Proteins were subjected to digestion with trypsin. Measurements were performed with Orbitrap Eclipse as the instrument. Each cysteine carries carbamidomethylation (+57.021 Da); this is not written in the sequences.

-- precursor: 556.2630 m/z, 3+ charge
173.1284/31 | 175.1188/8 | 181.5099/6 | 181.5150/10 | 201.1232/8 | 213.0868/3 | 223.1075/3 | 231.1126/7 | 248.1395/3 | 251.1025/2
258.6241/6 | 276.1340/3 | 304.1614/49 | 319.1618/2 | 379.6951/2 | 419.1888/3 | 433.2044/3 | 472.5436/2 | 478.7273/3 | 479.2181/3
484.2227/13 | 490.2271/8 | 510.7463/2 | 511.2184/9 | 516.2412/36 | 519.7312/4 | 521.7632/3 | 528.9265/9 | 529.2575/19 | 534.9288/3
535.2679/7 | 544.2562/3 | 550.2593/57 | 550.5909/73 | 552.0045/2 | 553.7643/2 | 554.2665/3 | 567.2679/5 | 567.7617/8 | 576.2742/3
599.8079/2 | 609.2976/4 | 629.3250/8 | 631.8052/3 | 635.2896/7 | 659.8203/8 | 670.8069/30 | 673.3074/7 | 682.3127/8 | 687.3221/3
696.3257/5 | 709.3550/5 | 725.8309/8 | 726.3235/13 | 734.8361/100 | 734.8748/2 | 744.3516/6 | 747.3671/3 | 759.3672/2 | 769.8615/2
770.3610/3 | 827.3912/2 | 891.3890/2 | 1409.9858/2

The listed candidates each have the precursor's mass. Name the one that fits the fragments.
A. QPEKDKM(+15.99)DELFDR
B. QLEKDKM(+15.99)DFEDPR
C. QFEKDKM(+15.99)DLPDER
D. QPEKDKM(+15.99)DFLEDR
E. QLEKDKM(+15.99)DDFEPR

(C)
b and y ions matched to peaks: 2 for A, 5 for B, 16 for C, 3 for D and 2 for E.

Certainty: 0.99
Annotation:
ion	m/z
y1+	175.1188
int PD	213.0868
a2+	248.1395
y4++	258.6241
b2+	276.1340
y2+	304.1614
b6-H2O++	379.6951
y3+	419.1888
b8-NH3++	511.2184
y4+	516.2412
b8++	519.7312
prec-CH4SO+++	534.9288
prec-H2O+++	550.2593
prec-NH3+++	550.5909
b9-H2O++	567.2679
y9++	567.7617
b9++	576.2742
y10-CH4SO++	599.8079
y5+	629.3250
y10++	631.8052
b11-H2O++	673.3074
b11++	682.3127
y11-H2O++	687.3221
y11++	696.3257
y6+	744.3516
b6-NH3+	759.3672
y12++	769.8615
y12++ iso1	770.3610
y7-CH4SO+	827.3912
y7+	891.3890